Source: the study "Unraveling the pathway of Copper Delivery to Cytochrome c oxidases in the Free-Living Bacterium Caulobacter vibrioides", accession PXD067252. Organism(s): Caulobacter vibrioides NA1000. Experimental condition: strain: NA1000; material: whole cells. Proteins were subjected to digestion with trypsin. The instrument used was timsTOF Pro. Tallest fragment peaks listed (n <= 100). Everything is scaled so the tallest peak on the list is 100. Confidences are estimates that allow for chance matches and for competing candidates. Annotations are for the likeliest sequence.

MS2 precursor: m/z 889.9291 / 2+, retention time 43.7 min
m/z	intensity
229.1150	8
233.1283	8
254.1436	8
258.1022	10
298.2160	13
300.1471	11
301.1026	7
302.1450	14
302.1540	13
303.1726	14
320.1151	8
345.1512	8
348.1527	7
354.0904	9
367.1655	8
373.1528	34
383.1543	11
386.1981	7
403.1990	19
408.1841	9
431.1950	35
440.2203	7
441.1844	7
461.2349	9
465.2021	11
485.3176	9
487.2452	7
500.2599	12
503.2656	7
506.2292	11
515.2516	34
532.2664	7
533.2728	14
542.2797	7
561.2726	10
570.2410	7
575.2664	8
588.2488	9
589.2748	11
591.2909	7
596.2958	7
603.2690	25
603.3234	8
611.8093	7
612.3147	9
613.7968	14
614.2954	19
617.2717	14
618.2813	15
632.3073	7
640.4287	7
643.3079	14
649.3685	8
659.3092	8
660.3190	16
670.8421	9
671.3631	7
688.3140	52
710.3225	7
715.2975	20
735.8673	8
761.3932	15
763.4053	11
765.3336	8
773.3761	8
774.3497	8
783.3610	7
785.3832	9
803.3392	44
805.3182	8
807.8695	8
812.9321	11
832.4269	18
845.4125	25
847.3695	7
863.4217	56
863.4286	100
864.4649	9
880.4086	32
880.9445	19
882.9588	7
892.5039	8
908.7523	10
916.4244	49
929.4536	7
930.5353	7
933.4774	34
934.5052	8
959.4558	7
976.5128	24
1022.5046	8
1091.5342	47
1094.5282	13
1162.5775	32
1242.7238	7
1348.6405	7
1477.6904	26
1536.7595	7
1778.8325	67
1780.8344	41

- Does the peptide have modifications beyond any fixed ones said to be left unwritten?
  The answer is no.

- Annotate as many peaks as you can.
  y5 at 461.2349; y6 at 532.2664; y9 at 863.4286; y10 at 976.5128; y11 at 1091.5342; y12 at 1162.5775; y13 at 1348.6405; y14 at 1477.6904; b3 at 302.1540; b4 at 431.1950; b5 at 617.2717; b6 at 688.3140; b7 at 803.3392; b8 at 916.4244; y6-17 at 515.2516; y9-18 at 845.4125; a4 at 403.1990; a6 at 660.3190; p at 1778.8325; int. WAD at 373.1528

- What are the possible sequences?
  MGLEWADIPYAAAEGGK
Confidence: 99%
Lower-ranked matches: n/a

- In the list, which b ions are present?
  b3, b4, b5, b6, b7 and b8.

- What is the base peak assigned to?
  The peak at m/z 863.4286 comes from y9, that is, the last 9 residues (PYAAAEGGK), charge 1+.

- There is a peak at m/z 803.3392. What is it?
  m/z 803.3392 corresponds to b7, i.e. the first 7 residues (MGLEWAD), charge 1+.